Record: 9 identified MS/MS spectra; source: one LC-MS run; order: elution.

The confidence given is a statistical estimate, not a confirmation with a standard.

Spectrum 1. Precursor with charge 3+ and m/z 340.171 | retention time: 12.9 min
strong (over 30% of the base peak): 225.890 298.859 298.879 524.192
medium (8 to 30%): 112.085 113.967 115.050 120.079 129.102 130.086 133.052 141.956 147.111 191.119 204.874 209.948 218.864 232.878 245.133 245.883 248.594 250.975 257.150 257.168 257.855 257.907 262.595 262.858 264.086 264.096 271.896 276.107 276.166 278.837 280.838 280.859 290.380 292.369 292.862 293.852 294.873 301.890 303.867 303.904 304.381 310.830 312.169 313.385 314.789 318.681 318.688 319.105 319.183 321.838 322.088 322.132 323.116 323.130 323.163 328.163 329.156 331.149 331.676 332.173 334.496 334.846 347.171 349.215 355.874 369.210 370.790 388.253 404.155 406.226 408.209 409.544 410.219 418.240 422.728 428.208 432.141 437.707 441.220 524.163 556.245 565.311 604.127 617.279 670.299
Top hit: HFVGDGGTTK (prob. 90%)
Intensity explained: 10%
Precursor neutral mass: 1017.491 Da
Residues whose order the peaks leave open: H1-G4, G7-T9
Matched peaks: F immonium 120.079; y1-H2O 129.102; y1-NH3 130.086; y1 147.111; y4 406.226; b4 441.220; b5 556.245; y7-H2O 617.279

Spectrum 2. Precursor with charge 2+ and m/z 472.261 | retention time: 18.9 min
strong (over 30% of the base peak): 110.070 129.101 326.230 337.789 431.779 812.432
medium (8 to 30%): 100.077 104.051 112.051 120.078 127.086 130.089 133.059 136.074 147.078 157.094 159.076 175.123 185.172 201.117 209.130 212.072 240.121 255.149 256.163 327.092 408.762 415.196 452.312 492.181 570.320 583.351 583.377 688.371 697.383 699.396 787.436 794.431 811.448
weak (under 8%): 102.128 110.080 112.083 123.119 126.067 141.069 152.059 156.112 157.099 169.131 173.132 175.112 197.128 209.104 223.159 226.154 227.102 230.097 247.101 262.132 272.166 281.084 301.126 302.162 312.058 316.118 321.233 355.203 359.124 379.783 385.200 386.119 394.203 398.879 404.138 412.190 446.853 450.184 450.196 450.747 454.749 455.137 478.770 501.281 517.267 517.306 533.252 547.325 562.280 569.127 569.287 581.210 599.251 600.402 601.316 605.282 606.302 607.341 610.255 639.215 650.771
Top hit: KPLLMNNN (prob. 90%)
Intensity explained: 10%
Precursor neutral mass: 942.507 Da
Residues whose order the peaks leave open: K1-P2
Matched peaks: M immonium 104.051; y1 133.059; b2-NH3 209.130; b2 226.154; y2 247.101; b3-H2O 321.233; b4 452.312; y4 492.181; b5 583.351; y5 605.282; b7-NH3 794.431; b7 811.448

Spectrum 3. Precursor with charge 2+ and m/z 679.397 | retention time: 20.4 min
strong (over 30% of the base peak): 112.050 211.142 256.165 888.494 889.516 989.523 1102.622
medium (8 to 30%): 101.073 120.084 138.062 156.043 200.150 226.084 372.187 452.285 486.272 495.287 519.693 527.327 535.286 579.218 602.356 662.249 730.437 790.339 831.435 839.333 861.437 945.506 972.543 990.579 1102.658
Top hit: VGVLTGTQGEIRK (prob. 90%)
Intensity explained: 40%
Precursor neutral mass: 1356.779 Da
Residues whose order the peaks leave open: V1-V3, T7-Q8, G9-K13
Matched peaks: b3 256.165; b5-H2O 452.285; y9-H2O^2 486.272; b6 527.327; y5 602.356; y8 888.494; y9 989.523; y10 1102.622

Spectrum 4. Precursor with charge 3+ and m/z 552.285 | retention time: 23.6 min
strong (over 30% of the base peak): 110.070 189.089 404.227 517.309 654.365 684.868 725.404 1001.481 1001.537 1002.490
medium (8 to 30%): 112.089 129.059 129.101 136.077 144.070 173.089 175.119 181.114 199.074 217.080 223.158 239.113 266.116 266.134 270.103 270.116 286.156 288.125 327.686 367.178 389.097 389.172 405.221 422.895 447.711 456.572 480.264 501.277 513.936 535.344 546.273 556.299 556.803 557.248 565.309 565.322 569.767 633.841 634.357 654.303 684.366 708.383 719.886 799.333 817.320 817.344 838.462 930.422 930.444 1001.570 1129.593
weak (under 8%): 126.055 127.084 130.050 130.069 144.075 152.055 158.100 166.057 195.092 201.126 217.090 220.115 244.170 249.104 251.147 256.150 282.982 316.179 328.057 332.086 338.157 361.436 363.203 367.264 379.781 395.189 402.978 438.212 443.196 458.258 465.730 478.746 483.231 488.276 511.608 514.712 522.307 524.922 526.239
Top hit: DTATHQYIAHITQR (prob. 99%)
Intensity explained: 64%
Precursor neutral mass: 1653.833 Da
Residues whose order the peaks leave open: T12-Q13
Matched peaks: H immonium 110.070; Y immonium 136.077; y1 175.119; a2 189.089; b2-H2O 199.074; b2 217.080; int(TH) 239.113; b3-H2O 270.103; y2-NH3 286.156; y5^2 327.686; y6^2 363.203; b4 389.172; y3 404.227; int(ATHQ) 438.212; y8^2 501.277; y13^3 513.936; y4 517.309; parent-H2O^3 546.273; y9-H2O^2 556.299; y9-NH3^2 556.803; y9^2 565.309; b10^2 569.767; y10^2 633.841; y5 654.365; y11^2 684.366; y11^2 M+1 684.868; y6-NH3 708.383; y12^2 719.886; y6 725.404; b7-H2O 799.333; b7 817.344; b8 930.422; b9 1001.481; y8 1001.537; b9 M+1 1002.490; y9 1129.593

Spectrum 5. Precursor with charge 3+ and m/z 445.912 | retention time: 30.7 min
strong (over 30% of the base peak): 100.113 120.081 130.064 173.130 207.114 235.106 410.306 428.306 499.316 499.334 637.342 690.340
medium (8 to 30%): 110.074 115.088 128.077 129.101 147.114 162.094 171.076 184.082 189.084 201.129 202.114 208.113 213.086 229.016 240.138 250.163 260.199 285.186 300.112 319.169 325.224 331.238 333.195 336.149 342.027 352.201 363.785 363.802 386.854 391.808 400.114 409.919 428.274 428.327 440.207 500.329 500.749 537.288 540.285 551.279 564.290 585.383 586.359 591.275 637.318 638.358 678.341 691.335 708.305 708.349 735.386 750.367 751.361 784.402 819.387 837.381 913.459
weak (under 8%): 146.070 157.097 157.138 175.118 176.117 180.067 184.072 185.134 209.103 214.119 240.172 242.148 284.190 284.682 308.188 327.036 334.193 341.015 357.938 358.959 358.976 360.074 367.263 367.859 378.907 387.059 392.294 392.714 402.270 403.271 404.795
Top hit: TLHPDWSPAAIK (prob. 90%)
Intensity explained: 15%
Precursor neutral mass: 1334.714 Da
Residues whose order the peaks leave open: T1-H3, P4-D5
Matched peaks: H immonium 110.074; y1 147.114; y5^2 250.163; y2 260.199; y6-H2O^2 284.682; y3 331.238; b3-H2O 334.193; b3 352.201; y4 402.270; y5 499.316; b5 564.290; y6 586.359; b6 750.367; b7-H2O 819.387; b7 837.381

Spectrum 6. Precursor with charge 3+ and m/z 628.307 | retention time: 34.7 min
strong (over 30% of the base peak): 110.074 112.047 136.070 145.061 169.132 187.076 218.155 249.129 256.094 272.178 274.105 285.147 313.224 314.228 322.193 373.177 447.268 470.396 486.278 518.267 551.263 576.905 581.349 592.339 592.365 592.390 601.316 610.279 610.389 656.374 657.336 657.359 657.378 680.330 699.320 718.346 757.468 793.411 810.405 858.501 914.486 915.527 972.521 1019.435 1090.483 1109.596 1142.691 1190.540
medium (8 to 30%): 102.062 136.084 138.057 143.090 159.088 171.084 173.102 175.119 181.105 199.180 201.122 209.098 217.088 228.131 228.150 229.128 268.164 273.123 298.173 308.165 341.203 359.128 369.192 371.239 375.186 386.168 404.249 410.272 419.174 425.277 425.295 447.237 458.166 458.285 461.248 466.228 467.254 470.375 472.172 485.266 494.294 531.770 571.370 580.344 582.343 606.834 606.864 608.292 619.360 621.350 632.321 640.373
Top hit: SGEVLAHVAEGDAEDIDR (prob. 99%)
Intensity explained: 16%
Precursor neutral mass: 1881.899 Da
Residues whose order the peaks leave open: S1-G2, A6-V8, E10-D12, A13-E14, D15-D17
Matched peaks: H immonium 110.074; b2 145.061; y1 175.119; b3-H2O 256.094; y2-NH3 273.123; b3 274.105; b4 373.177; y4 518.267; y13^2 699.320; y6 718.346; b8 793.411; y9 1019.435; y10 1090.483

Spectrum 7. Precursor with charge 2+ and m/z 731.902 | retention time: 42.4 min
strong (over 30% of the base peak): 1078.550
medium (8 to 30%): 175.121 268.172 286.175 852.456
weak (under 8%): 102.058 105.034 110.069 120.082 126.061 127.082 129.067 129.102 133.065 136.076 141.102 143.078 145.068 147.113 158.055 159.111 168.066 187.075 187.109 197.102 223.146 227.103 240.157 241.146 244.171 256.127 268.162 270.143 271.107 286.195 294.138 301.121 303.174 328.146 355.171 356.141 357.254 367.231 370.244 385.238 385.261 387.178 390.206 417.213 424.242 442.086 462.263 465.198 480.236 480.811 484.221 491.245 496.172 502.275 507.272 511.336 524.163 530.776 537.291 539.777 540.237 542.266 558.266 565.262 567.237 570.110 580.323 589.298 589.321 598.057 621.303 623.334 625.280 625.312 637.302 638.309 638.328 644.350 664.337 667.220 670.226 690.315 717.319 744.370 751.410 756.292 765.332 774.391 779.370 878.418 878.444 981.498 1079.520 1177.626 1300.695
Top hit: VSVVPETLTFSQR (prob. 99%)
Intensity explained: 50%
Precursor neutral mass: 1461.789 Da
Residues whose order the peaks leave open: V1-S2, T9-F10
Matched peaks: F immonium 120.082; a2 159.111; y1 175.121; b2 187.109; int(PE) 227.103; b3-H2O 268.162; b3 286.175; y2 303.174; b4-H2O 367.231; b4 385.238; y3 390.206; y8^2 491.245; y9-H2O^2 530.776; y9^2 539.777; y10^2 589.321; y5-NH3 621.303; y5 638.328; y6 751.410; y7 852.456; y8 981.498; y9 1078.550; y10 1177.626

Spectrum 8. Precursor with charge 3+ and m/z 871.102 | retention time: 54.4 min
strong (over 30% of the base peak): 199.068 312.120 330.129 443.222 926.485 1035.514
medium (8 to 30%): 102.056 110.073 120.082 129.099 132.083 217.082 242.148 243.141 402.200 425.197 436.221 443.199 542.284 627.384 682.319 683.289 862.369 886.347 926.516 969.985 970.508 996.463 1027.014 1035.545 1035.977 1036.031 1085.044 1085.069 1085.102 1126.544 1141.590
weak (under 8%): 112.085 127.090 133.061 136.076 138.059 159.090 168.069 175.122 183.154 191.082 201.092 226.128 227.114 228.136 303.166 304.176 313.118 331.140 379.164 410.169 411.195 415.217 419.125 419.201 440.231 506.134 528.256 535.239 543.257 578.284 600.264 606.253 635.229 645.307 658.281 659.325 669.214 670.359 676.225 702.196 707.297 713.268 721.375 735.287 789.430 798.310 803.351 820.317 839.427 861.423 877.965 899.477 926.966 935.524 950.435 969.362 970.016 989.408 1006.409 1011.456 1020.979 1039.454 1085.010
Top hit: (ac)-ASELVMSPQLEQIHGEIRDNFR (prob. 90%)
Intensity explained: 41%
Precursor neutral mass: 2610.284 Da
Residues whose order the peaks leave open: A1-E3, Q9-F21
Matched peaks: E immonium 102.056; H immonium 110.073; F immonium 120.082; y1 175.122; y2-H2O 304.176; b3-H2O 312.120; b3 330.129; a4 415.217; y3-NH3 419.201; b4-H2O 425.197; b4 443.222; b5 542.284; y14^2 877.965; y15^2 926.485; y16^2 969.985; y17-NH3^2 1027.014; y17^2 1035.514; y18^2 1085.044; y9-NH3 1126.544; y19^2 1141.590

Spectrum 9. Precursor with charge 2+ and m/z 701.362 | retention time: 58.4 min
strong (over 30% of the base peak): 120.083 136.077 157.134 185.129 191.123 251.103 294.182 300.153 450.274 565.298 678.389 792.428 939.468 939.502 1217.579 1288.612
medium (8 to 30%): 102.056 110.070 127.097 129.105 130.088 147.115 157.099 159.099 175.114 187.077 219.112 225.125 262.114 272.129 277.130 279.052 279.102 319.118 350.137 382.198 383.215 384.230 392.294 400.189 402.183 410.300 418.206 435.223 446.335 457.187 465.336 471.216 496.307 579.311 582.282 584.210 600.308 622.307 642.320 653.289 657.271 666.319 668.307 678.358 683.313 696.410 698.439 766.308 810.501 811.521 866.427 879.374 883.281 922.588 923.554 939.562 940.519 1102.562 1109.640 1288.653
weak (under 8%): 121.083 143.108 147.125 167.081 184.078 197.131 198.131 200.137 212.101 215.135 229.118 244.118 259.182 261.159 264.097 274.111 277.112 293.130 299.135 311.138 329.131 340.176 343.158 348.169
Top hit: LADYFNIDGVFK (prob. 99%)
Intensity explained: 49%
Precursor neutral mass: 1400.709 Da
Residues whose order the peaks leave open: G9-V10
Matched peaks: F immonium 120.083; y1-NH3 130.088; Y immonium 136.077; y1 147.115; int(GV) 157.099; a2 157.134; b2 185.129; int(ID) 229.118; y2 294.182; b3 300.153; int(YF) 311.138; int(ADY) 350.137; y4 450.274; y5 565.298; y6 678.389; y7 792.428; y8 939.502; y9 1102.562; y10 1217.579; y11 1288.612

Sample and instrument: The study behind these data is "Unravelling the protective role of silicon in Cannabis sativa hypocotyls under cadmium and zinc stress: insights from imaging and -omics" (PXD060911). Sample organism: Cannabis sativa. Conditions of this sample: material: hypocotyl; treatment: cadmium + silicon. enzyme=trypsin. Measured on TripleTOF 6600 (CID).